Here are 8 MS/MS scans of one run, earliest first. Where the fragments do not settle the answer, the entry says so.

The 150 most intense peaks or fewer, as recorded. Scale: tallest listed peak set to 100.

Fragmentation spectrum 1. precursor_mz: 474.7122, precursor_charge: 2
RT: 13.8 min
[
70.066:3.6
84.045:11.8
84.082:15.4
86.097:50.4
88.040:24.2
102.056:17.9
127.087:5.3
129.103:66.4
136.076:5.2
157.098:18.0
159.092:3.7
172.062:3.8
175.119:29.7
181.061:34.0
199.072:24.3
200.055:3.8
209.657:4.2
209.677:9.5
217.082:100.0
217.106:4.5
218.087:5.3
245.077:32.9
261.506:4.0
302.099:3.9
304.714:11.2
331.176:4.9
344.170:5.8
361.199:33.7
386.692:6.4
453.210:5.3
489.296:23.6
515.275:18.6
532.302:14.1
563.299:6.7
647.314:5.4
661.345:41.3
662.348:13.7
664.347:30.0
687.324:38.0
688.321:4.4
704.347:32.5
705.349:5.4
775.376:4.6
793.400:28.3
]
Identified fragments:
m/z 175.119: y1
m/z 361.199: y2
m/z 532.302: y3
m/z 704.347: y5
m/z 245.077: b2
m/z 302.099: b3
m/z 344.170: y2-17
m/z 515.275: y3-17
m/z 687.324: y5-17
m/z 88.040: a1
m/z 217.082: a2
m/z 84.045: immonium E-18
m/z 102.056: immonium E
m/z 159.092: immonium W
m/z 218.087: a2 13C
m/z 688.321: y5-17 13C
m/z 705.349: y5 13C
Top hit: DEGDK[+43.0058]WR
Match probability: 0.85
Precursor error: +0.1 ppm
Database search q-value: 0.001
Organism: Schistosoma japonicum

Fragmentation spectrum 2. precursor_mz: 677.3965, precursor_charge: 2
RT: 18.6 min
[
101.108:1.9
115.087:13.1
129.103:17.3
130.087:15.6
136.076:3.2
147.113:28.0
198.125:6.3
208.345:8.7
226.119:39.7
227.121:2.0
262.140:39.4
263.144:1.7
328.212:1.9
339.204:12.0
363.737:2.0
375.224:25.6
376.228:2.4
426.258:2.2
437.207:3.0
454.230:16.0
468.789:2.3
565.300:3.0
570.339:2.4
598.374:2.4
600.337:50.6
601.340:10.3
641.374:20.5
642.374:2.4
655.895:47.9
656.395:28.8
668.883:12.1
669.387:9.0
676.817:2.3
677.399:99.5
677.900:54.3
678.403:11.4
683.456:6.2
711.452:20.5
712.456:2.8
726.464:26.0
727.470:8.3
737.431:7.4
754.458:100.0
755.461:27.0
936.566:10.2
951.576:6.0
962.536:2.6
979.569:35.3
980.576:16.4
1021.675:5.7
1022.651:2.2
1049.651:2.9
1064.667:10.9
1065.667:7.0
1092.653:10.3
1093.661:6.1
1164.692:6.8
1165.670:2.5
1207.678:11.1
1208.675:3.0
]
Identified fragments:
m/z 147.113: y1
m/z 262.140: y2
m/z 375.224: y3
m/z 600.337: y5
m/z 328.212: b2
m/z 570.339: b4
m/z 641.374: b5
m/z 754.458: b6
m/z 426.258: b7^2+
m/z 979.569: b8
m/z 1092.653: b9
m/z 1207.678: b10
m/z 129.103: y1-18
m/z 130.087: y1-17
m/z 737.431: b6-17
m/z 962.536: b8-17
m/z 726.464: a6
m/z 951.576: a8
m/z 668.883: precursor-17^2+
m/z 677.399: precursor^2+
m/z 198.125: PQ-28 internal
m/z 226.119: PQ internal
m/z 339.204: IPQ internal
m/z 454.230: PQID internal
m/z 101.108: immonium K
m/z 227.121: PQ internal 13C
m/z 263.144: y2 13C
m/z 376.228: y3 13C
m/z 601.340: y5 13C
m/z 642.374: b5 13C
m/z 669.387: precursor-17^2+ 13C
m/z 677.900: precursor^2+ 13C
m/z 678.403: precursor^2+ 13C2
m/z 727.470: a6 13C
m/z 755.461: b6 13C
m/z 980.576: b8 13C
m/z 1093.661: b9 13C
m/z 1208.675: b10 13C
Top hit: K[+43.0058]RIEAIPQIDK
Match probability: 0.85
Precursor error: +0.6 ppm
Organism: Schistosoma japonicum

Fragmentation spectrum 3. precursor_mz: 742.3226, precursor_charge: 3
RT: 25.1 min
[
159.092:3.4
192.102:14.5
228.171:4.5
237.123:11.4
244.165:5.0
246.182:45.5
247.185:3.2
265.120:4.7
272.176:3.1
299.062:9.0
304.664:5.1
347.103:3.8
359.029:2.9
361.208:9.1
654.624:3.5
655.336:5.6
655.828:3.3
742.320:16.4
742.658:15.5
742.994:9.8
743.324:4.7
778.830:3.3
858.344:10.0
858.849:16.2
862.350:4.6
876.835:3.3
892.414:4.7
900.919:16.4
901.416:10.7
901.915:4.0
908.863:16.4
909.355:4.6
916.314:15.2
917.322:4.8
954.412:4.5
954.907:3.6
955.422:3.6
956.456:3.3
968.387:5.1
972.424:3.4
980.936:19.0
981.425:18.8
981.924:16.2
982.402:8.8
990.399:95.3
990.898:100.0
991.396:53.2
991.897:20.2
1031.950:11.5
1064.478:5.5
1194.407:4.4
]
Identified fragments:
m/z 246.182: y2
m/z 361.208: y3
m/z 655.336: y10^2+
m/z 900.919: y15^2+
m/z 980.936: y16^2+
m/z 265.120: b2
m/z 916.314: b8
m/z 1194.407: b10
m/z 990.399: b16^2+
m/z 228.171: y2-18
m/z 892.414: y15-17^2+
m/z 972.424: y16-17^2+
m/z 237.123: a2
m/z 159.092: immonium W
m/z 247.185: y2 13C
m/z 901.416: y15^2+ 13C
m/z 901.915: y15^2+ 13C2
m/z 917.322: b8 13C
m/z 990.898: b16^2+ 13C
m/z 991.396: b16^2+ 13C2
m/z 991.897: b16^2+ 13C3
Top hit: YTC[+57.0215]GEAPDYDRSQWLDVK with a sodium ion in place of a proton (+21.982 Da); the site is not settled
Match probability: 0.40

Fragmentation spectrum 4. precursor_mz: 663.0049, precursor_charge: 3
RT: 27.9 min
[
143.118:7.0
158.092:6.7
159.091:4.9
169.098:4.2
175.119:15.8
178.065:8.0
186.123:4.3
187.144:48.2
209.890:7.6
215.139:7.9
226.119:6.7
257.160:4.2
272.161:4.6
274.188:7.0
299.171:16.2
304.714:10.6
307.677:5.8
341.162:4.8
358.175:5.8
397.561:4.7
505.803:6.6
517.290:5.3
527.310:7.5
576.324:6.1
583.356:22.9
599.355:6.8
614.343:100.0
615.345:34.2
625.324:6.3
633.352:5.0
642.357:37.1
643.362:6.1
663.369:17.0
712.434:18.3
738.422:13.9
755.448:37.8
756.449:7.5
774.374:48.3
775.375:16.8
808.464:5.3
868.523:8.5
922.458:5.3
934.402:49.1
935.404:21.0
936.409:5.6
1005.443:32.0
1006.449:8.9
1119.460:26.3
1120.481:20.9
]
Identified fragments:
m/z 175.119: y1
m/z 274.188: y2
m/z 517.290: y4
m/z 614.343: y5
m/z 307.677: y5^2+
m/z 774.374: y6
m/z 934.402: y7
m/z 1005.443: y8
m/z 186.123: b2
m/z 642.357: b5
m/z 868.523: b7
m/z 527.310: b9^2+
m/z 158.092: y1-17
m/z 257.160: y2-17
m/z 169.098: b2-17
m/z 625.324: b5-17
m/z 299.171: LNA internal
m/z 341.162: PGW internal
m/z 159.091: immonium W
m/z 615.345: y5 13C
m/z 643.362: b5 13C
m/z 775.375: y6 13C
m/z 935.404: y7 13C
m/z 936.409: y7 13C2
m/z 1006.449: y8 13C
Top hit: KGDK[+100.0160]ILLNAC[+57.0215]C[+57.0215]PGWVR
Match probability: 0.65
Also possible: K[+100.0160]GDKILLNAC[+57.0215]C[+57.0215]PGWVR 0.20
The fragments leave the site open.
Organism: Homo sapiens

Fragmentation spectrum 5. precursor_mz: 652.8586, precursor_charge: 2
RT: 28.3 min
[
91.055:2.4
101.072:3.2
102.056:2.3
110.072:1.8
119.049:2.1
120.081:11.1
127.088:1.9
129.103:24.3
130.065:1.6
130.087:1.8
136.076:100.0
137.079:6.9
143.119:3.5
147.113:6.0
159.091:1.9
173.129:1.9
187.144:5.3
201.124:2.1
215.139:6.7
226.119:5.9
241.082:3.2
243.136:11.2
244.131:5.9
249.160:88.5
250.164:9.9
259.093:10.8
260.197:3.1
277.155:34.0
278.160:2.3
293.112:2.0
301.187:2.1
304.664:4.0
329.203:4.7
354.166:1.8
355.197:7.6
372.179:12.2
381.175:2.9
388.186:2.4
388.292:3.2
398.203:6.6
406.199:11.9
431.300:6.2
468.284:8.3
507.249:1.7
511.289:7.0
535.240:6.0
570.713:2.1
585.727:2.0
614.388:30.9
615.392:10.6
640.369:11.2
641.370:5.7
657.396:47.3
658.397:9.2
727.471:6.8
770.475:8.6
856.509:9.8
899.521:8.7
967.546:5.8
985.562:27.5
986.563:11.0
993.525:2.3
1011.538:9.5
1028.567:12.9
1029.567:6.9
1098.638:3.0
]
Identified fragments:
m/z 147.113: y1
m/z 260.197: y2
m/z 431.300: y3
m/z 657.396: y5
m/z 329.203: y5^2+
m/z 770.475: y6
m/z 899.521: y7
m/z 1028.567: y8
m/z 277.155: b2
m/z 406.199: b3
m/z 535.240: b4
m/z 129.103: y1-18
m/z 130.087: y1-17
m/z 640.369: y5-17
m/z 1011.538: y8-17
m/z 388.186: b3-18
m/z 249.160: a2
m/z 507.249: a4
m/z 215.139: LE-28 internal
m/z 241.082: EE-18 internal
m/z 243.136: LE internal
m/z 259.093: EE internal
m/z 354.166: LEE-18 internal
m/z 372.179: LEE internal
m/z 398.203: PEK[+43.0058] internal
m/z 511.289: LPEK[+43.0058] internal
m/z 102.056: immonium E
m/z 136.076: immonium Y
m/z 137.079: immonium Y 13C
m/z 250.164: a2 13C
m/z 278.160: b2 13C
m/z 641.370: y5-17 13C
m/z 658.397: y5 13C
m/z 1029.567: y8 13C
Top hit: YLEELPEK[+43.0058]LK
Match probability: 0.90
Precursor error: +0.2 ppm
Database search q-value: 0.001

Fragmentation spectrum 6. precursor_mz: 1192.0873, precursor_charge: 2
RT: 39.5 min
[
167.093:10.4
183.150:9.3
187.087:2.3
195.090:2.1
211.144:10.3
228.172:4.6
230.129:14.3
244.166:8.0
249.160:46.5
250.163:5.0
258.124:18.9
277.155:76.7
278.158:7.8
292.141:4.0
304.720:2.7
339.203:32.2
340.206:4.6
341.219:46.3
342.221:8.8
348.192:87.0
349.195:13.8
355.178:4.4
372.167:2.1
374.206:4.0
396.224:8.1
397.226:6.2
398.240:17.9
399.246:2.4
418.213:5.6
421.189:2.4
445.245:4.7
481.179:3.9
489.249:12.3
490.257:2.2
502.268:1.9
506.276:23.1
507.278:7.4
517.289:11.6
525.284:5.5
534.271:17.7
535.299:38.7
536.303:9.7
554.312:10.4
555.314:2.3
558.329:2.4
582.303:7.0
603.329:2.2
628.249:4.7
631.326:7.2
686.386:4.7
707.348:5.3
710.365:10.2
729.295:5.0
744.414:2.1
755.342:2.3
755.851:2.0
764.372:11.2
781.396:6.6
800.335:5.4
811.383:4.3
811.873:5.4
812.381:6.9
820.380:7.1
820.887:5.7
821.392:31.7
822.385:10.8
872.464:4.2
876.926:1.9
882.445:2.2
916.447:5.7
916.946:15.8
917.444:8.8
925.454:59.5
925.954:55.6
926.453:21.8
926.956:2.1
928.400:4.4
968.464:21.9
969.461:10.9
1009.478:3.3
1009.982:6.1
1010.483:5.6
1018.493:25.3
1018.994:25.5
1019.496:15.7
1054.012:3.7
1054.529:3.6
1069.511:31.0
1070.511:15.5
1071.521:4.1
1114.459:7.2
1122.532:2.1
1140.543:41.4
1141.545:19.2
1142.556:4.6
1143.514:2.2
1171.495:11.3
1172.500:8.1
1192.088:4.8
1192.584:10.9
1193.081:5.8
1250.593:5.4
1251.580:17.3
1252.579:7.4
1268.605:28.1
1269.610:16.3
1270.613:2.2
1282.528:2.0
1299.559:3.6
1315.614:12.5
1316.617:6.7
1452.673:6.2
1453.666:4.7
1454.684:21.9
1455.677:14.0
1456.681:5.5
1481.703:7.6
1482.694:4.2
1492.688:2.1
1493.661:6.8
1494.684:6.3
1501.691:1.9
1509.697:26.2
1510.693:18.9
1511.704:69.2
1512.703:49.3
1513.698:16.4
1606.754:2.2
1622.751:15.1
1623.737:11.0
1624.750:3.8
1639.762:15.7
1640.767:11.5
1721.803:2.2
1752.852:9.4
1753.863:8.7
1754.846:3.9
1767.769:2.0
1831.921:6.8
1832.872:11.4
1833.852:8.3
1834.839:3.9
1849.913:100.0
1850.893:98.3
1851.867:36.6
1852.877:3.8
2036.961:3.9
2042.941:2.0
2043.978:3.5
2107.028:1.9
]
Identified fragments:
m/z 244.166: y2
m/z 341.219: y3
m/z 535.299: y4
m/z 707.348: y6
m/z 764.372: y7
m/z 821.392: y8
m/z 968.464: y9
m/z 1069.511: y10
m/z 1140.543: y11
m/z 1268.605: y12
m/z 1454.684: y13
m/z 1511.704: y14
m/z 1639.762: y15
m/z 820.380: y15^2+
m/z 1752.852: y16
m/z 876.926: y16^2+
m/z 1849.913: y17
m/z 925.454: y17^2+
m/z 1018.493: y18^2+
m/z 2107.028: y19
m/z 1054.012: y19^2+
m/z 277.155: b2
m/z 348.192: b3
m/z 534.271: b4
m/z 631.326: b5
m/z 744.414: b6
m/z 872.464: b7
m/z 2042.941: b18
m/z 517.289: y4-18
m/z 1122.532: y11-18
m/z 1250.593: y12-18
m/z 1251.580: y12-17
m/z 1494.684: y14-17
m/z 1622.751: y15-17
m/z 811.383: y15-18^2+
m/z 811.873: y15-17^2+
m/z 1832.872: y17-17
m/z 916.447: y17-18^2+
m/z 916.946: y17-17^2+
m/z 1009.982: y18-17^2+
m/z 249.160: a2
m/z 506.276: a4
m/z 603.329: a5
m/z 1192.088: precursor^2+
m/z 183.150: PL-28 internal
m/z 211.144: PL internal
m/z 230.129: AW-28 internal
m/z 258.124: AW internal
m/z 292.141: H[+57.0215]P internal
m/z 339.203: PLQ internal
m/z 355.178: AWP internal
m/z 372.167: QGW internal
m/z 396.224: PLQG internal
m/z 397.226: WPL internal
m/z 525.284: WPLQ internal
m/z 582.303: PLQGW internal
m/z 710.365: PLQGWQ internal
m/z 250.163: a2 13C
m/z 278.158: b2 13C
m/z 340.206: PLQ internal 13C
m/z 342.221: y3 13C
m/z 349.195: b3 13C
m/z 507.278: a4 13C
m/z 536.303: y4 13C
m/z 812.381: y15-17^2+ 13C
m/z 820.887: y15^2+ 13C
m/z 917.444: y17-17^2+ 13C
m/z 925.954: y17^2+ 13C
m/z 926.453: y17^2+ 13C2
m/z 926.956: y17^2+ 13C3
m/z 969.461: y9 13C
m/z 1010.483: y18-17^2+ 13C
m/z 1018.994: y18^2+ 13C
m/z 1019.496: y18^2+ 13C2
m/z 1070.511: y10 13C
m/z 1071.521: y10 13C2
m/z 1141.545: y11 13C
m/z 1142.556: y11 13C2
m/z 1192.584: precursor^2+ 13C
m/z 1193.081: precursor^2+ 13C2
m/z 1252.579: y12-17 13C
m/z 1269.610: y12 13C
m/z 1270.613: y12 13C2
m/z 1455.677: y13 13C
m/z 1456.681: y13 13C2
m/z 1512.703: y14 13C
m/z 1513.698: y14 13C2
m/z 1640.767: y15 13C
m/z 1753.863: y16 13C
Top hit: YIAWPLQGWQATFGGGDH[+57.0215]PPK
Match probability: 0.90
Precursor error: +2.3 ppm
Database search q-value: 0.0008
Organism: Schistosoma japonicum

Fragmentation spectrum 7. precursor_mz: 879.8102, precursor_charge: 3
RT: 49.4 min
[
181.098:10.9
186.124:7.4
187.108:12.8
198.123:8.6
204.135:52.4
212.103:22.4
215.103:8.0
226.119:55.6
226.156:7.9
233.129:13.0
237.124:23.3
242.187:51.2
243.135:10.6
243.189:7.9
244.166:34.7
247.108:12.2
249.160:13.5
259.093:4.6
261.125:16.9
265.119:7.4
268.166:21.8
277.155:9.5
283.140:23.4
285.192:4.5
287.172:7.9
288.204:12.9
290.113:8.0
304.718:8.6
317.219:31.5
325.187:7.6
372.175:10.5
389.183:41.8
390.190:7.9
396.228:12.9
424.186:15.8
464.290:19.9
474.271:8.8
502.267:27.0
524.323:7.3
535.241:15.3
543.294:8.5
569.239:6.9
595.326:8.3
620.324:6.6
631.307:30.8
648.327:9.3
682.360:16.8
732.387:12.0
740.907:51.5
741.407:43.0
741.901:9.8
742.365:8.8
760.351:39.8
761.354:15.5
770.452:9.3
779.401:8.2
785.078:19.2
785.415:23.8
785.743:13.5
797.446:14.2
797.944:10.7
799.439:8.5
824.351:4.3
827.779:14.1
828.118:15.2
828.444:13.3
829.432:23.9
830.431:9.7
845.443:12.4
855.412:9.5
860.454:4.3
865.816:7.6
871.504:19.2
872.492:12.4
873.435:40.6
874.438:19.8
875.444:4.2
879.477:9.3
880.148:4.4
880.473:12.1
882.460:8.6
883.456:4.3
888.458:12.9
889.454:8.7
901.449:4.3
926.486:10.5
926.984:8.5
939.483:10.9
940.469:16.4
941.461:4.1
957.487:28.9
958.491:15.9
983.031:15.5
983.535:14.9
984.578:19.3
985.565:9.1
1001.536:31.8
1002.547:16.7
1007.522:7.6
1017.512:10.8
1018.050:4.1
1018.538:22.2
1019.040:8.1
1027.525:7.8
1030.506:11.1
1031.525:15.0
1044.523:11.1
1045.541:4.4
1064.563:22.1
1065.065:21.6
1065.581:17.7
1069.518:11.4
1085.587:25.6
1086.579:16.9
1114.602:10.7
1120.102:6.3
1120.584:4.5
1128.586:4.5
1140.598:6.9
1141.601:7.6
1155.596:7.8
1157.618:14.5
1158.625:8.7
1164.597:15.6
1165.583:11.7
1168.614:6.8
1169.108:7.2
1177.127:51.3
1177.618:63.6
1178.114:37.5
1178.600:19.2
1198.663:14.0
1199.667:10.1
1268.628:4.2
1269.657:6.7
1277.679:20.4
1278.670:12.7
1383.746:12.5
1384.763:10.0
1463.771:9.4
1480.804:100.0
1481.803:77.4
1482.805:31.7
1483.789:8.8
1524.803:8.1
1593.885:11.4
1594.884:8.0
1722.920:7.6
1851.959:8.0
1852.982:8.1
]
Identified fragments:
m/z 204.135: y2
m/z 317.219: y3
m/z 464.290: y4
m/z 595.326: y5
m/z 682.360: y6
m/z 829.432: y7
m/z 957.487: y8
m/z 1085.587: y9
m/z 543.294: y9^2+
m/z 1198.663: y10
m/z 1383.746: y12
m/z 1480.804: y13
m/z 740.907: y13^2+
m/z 1593.885: y14
m/z 797.446: y14^2+
m/z 1722.920: y15
m/z 1851.959: y16
m/z 926.486: y16^2+
m/z 983.031: y17^2+
m/z 1064.563: y18^2+
m/z 1128.586: y19^2+
m/z 1177.127: y20^2+
m/z 785.078: y20^3+
m/z 285.192: b2
m/z 1044.523: b8
m/z 1157.618: b9
m/z 186.124: y2-18
m/z 187.108: y2-17
m/z 939.483: y8-18
m/z 940.469: y8-17
m/z 1463.771: y13-17
m/z 732.387: y13-17^2+
m/z 1168.614: y20-17^2+
m/z 268.166: b2-17
m/z 1027.525: b8-17
m/z 1140.598: b9-17
m/z 283.140: PGQ internal
m/z 372.175: LEE internal
m/z 389.183: PQY internal
m/z 396.228: LPGQ internal
m/z 502.267: PQYL internal
m/z 524.323: PGQLK internal
m/z 535.241: YLEE internal
m/z 631.307: PQYLE internal
m/z 760.351: PQYLEE internal
m/z 390.190: PQY internal 13C
m/z 741.407: y13^2+ 13C
m/z 761.354: PQYLEE internal 13C
m/z 785.415: y20^3+ 13C
m/z 785.743: y20^3+ 13C2
m/z 797.944: y14^2+ 13C
m/z 830.431: y7 13C
m/z 926.984: y16^2+ 13C
m/z 958.491: y8 13C
m/z 983.535: y17^2+ 13C
m/z 1065.065: y18^2+ 13C
m/z 1141.601: b9-17 13C
m/z 1158.625: b9 13C
m/z 1169.108: y20-17^2+ 13C
m/z 1177.618: y20^2+ 13C
m/z 1178.114: y20^2+ 13C2
m/z 1199.667: y10 13C
m/z 1481.803: y13 13C
m/z 1482.805: y13 13C2
m/z 1594.884: y14 13C
Top hit: LK[+43.0058]PQYLEELPGQLKQFSMFLGK
Match probability: 0.85
Precursor error: +1.9 ppm
Organism: Homo sapiens

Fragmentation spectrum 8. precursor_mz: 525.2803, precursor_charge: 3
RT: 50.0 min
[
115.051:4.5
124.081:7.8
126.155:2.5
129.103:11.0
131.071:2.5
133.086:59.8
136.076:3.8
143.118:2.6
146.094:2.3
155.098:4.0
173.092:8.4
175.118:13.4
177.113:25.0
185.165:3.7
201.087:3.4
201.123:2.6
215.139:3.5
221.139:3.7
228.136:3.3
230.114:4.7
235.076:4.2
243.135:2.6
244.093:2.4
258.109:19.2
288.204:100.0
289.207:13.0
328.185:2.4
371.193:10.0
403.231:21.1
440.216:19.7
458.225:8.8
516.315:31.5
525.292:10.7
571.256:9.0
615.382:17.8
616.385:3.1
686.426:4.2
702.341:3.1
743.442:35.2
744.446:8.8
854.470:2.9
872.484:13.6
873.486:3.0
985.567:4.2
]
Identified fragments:
m/z 175.118: y1
m/z 288.204: y2
m/z 403.231: y3
m/z 516.315: y4
m/z 615.382: y5
m/z 686.426: y6
m/z 743.442: y7
m/z 872.484: y8
m/z 985.567: y9
m/z 258.109: b2
m/z 371.193: b3
m/z 458.225: b4
m/z 854.470: y8-18
m/z 440.216: b4-18
m/z 571.256: b5-18
m/z 230.114: a2
m/z 201.123: IS internal
m/z 215.139: EI-28 internal
m/z 228.136: GAV internal
m/z 243.135: EI internal
m/z 328.185: VLD internal
m/z 289.207: y2 13C
m/z 616.385: y5 13C
m/z 744.446: y7 13C
m/z 873.486: y8 13C
Top hit: [+57.0215]-AEISMLEGAVLDIR
Match probability: 0.60
Also possible: AE[+57.0215]ISMLEGAVLDIR 0.10
The fragments leave the site open.

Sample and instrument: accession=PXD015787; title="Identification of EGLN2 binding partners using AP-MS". The analysed material came from Homo sapiens. The study seeks substrates of the prolyl hydroxylase EglN2 in triple negative breast cancer by trapping enzyme-substrate complexes with DMOG (plus hypoxia) treatment. GST-control or GST-EglN2 pull-downs from HIF-1α-depleted breast cancer cells, under normoxia or hypoxia + DMOG, were analysed by LC-MS/MS to find binding partners. GST pull-down from cell lysates; proteins reduced, alkylated and trypsin-digested overnight; peptides desalted and analysed by nanoLC-MS/MS on Easy nLC 1000 coupled to Q Exactive HF. Sample details: material: cell lysate GST pull-down; extract: GST affinity purification, tryptic peptides. Proteins were digested with trypsin. Fragmentation | HCD.